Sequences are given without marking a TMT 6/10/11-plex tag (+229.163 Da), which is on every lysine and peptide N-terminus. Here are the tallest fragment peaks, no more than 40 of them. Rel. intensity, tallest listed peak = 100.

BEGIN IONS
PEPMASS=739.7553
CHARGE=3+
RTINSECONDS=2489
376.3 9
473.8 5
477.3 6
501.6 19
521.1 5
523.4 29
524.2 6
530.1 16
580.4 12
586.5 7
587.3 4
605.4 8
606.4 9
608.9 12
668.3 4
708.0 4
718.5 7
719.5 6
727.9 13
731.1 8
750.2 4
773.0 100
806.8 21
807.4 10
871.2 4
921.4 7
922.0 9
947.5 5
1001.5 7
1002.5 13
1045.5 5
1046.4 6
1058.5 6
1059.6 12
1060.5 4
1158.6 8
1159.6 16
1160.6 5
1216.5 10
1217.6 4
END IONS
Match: Q(+0.98)FGAQANVIGPWIQTK (prob. 0.55) / QFGAQAN(+0.98)VIGPWIQTK (prob. 0.25) / QFGAQ(+0.98)ANVIGPWIQTK (prob. 0.15)
Annotated peaks for the first candidate: y1 = 376.3; y2 = 477.3; y7++ = 530.1; b9++ = 580.4; y8++ = 586.5; y3 = 605.4; a4 = 606.4; b10++ = 608.9; y4 = 718.5; b13++ = 806.8; b7 = 947.5; y6 = 1001.5; b8 = 1046.4; y7 = 1058.5; b9 = 1159.6; b9 M+1 = 1160.6; b10 = 1216.5; b10 M+1 = 1217.6

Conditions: The biological source of the sample is Homo sapiens. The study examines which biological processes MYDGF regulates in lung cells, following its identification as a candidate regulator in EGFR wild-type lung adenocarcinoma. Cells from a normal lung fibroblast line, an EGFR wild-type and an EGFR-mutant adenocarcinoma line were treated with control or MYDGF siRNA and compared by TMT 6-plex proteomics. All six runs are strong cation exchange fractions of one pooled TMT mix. Proteins were proteolysed with trypsin. Acquisition details: instrument Orbitrap Fusion Lumos, fragmentation CID. Expect fragment mass errors of up to 0.5 m/z.